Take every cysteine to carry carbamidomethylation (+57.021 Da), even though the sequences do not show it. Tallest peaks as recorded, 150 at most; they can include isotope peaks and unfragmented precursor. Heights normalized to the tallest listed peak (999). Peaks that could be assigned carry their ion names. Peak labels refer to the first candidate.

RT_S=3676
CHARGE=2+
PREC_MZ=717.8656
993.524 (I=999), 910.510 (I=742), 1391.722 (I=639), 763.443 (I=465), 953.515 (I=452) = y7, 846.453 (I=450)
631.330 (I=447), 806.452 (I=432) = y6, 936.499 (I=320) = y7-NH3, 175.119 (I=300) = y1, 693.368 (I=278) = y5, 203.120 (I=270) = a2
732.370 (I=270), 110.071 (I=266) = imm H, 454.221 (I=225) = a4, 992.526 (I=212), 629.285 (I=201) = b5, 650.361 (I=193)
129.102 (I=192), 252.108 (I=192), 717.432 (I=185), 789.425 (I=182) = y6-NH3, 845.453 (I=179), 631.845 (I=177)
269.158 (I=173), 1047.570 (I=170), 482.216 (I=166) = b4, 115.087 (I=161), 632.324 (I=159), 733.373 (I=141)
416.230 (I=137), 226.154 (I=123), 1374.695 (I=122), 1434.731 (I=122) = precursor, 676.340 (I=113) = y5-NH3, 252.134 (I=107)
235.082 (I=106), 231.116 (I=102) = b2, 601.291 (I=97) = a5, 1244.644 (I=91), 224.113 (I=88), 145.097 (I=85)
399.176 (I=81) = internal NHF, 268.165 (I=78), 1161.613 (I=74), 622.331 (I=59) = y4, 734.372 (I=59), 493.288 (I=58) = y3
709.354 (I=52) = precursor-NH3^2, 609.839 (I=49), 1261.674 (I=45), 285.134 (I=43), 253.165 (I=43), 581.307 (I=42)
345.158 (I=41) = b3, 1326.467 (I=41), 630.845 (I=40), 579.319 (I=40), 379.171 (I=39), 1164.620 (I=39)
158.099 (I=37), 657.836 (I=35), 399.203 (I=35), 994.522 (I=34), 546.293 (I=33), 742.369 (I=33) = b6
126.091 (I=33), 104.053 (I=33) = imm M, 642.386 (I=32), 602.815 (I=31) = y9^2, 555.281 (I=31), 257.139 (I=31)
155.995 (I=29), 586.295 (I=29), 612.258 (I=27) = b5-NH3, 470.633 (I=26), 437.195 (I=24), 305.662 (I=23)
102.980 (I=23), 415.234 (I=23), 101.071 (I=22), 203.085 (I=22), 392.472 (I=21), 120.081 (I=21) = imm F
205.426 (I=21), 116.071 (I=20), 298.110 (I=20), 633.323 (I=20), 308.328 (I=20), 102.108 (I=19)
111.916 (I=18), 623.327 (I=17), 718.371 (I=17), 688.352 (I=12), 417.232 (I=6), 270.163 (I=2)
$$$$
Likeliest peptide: MVNHFIAEFK[+43.0058]R
Posterior probability: 90%
Competing matches: nothing close
Modifications: carbamylation on K10; Theoretical neutral mass: 1433.7238 Da; Precursor mass error: -5.0 ppm; Bond coverage: 8 of 10; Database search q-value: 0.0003; Source protein: Heat shock cognate 71 kDa protein (Hspa8, P63017); Species: Mus musculus

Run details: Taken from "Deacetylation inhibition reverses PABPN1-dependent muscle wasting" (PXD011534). The sample was obtained from Mus musculus. Muscle protein reduced (DTT), alkylated (IAA), trypsin-digested; acetyl-lysine peptides enriched with PTMScan immunoaffinity beads, C18 cleanup; one-hour gradient on Q Exactive HF, technical duplicates. Sample details: genotype: PABPN1 knockdown (shRNA); extract: acetyl-lysine peptide enrichment. Protease: trypsin.